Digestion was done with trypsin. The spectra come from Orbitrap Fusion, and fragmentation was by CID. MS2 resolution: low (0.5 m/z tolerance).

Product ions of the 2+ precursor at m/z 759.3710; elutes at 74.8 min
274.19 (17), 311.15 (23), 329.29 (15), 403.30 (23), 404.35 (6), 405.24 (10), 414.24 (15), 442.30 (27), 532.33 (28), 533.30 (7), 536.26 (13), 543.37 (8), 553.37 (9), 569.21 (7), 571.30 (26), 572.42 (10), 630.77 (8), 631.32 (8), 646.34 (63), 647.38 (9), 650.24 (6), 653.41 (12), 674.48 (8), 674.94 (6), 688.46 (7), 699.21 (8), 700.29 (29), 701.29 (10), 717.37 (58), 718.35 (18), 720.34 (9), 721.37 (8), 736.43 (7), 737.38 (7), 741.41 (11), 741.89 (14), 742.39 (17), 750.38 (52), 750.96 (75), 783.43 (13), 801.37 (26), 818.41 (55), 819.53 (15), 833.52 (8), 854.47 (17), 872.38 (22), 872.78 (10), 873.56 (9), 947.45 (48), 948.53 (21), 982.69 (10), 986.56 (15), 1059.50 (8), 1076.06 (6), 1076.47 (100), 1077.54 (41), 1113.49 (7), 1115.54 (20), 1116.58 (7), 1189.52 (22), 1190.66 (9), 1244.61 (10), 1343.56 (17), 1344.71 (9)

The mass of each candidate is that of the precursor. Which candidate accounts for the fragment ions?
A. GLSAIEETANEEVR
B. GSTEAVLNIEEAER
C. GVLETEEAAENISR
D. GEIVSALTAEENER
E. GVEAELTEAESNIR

It is A, GLSAIEETANEEVR.

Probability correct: 0.99
Peak labels:
  274.19 y2
  311.15 b4-H2O
  329.29 b4
  403.30 y3
  404.35 y3 isotope
  414.24 a5
  442.30 b5
  532.33 y4
  533.30 y4 isotope
  543.37 a6
  553.37 b6-H2O
  571.30 b6
  572.42 b6 isotope
  630.77 y11++
  646.34 y5
  647.38 y5 isotope
  674.48 y12++
  699.21 y6-H2O
  700.29 b7 or y6-NH3
  717.37 y6
  718.35 y6 isotope
  750.38 p-H2O++
  783.43 b8-H2O
  801.37 b8
  818.41 y7
  819.53 y7 isotope
  854.47 b9-H2O
  872.38 b9
  947.45 y8
  948.53 y8 isotope
  986.56 b10
  1059.50 y9-NH3
  1076.47 y9
  1077.54 y9 isotope
  1115.54 b11
  1116.58 b11 isotope
  1189.52 y10
  1190.66 y10 isotope
  1244.61 b12
  1343.56 b13
  1344.71 b13 isotope